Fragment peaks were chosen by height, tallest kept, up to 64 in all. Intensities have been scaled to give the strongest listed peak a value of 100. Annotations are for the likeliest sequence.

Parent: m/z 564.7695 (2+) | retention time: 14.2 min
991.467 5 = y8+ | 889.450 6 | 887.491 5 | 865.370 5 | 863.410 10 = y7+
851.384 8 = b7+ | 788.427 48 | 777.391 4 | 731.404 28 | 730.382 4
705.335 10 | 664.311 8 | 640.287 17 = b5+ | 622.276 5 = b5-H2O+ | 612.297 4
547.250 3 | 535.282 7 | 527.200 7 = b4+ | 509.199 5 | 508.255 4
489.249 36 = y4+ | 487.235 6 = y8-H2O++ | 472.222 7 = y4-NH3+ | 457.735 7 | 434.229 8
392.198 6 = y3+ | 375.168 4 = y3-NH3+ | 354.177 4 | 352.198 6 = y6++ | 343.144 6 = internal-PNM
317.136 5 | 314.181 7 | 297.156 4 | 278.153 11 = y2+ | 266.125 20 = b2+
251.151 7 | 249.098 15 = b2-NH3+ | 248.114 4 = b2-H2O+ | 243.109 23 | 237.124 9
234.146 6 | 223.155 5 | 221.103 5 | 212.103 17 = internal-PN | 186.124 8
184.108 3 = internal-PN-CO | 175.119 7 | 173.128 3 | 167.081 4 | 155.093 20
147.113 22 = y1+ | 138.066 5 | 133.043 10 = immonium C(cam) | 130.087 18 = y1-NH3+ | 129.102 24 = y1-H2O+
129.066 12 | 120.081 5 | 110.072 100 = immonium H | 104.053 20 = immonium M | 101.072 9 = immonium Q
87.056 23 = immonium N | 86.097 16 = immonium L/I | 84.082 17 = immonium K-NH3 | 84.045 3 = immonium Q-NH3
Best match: HQC(cam)TLPNMK - 99%
Theoretical neutral mass: 1127.5216 Da
Cleavages seen: 8 of 8
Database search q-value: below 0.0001
Order not fixed by the main ion series: none

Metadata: Proteins were subjected to digestion with trypsin. Fragmentation type: HCD.